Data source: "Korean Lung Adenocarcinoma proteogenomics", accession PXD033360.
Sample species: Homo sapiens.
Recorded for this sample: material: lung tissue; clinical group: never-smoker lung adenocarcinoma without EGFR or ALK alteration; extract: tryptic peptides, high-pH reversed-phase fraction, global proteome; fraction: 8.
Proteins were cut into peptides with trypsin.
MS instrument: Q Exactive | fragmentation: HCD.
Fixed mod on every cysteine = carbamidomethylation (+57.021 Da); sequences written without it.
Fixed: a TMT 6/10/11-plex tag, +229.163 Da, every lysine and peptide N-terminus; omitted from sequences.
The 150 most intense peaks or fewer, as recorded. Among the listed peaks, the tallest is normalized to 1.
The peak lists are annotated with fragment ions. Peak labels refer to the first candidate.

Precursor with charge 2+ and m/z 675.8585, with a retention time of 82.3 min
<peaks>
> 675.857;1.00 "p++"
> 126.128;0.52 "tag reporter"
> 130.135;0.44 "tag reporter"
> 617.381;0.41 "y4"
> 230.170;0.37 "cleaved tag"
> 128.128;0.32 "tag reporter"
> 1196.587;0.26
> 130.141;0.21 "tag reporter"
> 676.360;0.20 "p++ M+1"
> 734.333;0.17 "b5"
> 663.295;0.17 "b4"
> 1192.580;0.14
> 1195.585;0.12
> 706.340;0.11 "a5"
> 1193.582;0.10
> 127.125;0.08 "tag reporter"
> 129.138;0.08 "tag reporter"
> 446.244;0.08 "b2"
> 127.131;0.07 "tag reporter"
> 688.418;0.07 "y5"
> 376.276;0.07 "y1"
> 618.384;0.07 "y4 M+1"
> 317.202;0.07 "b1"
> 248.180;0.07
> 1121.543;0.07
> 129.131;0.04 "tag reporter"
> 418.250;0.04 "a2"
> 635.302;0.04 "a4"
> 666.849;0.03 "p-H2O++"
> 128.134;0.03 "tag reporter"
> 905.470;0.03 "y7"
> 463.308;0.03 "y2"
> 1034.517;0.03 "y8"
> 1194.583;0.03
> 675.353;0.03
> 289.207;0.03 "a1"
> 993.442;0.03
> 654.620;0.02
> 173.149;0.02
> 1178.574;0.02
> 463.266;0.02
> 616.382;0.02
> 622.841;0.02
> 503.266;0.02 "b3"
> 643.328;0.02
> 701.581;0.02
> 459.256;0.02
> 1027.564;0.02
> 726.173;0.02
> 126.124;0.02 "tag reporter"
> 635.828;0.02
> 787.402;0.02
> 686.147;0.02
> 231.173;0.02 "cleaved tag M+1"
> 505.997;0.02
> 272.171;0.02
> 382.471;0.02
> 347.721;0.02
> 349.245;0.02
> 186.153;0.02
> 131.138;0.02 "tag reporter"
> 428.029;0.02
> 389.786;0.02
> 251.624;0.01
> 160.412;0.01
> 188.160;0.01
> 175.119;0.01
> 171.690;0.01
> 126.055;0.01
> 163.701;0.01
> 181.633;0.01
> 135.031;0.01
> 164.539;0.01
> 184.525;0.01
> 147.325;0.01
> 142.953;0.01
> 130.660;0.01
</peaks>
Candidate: SEGCAPGSK (confidence 99%)
PTMs: only the fixed ones; Mass error: +0.7 ppm; Backbone bonds with an ion: 7 of 8; Taxon: Homo sapiens; Termini: one end was not made by the enzyme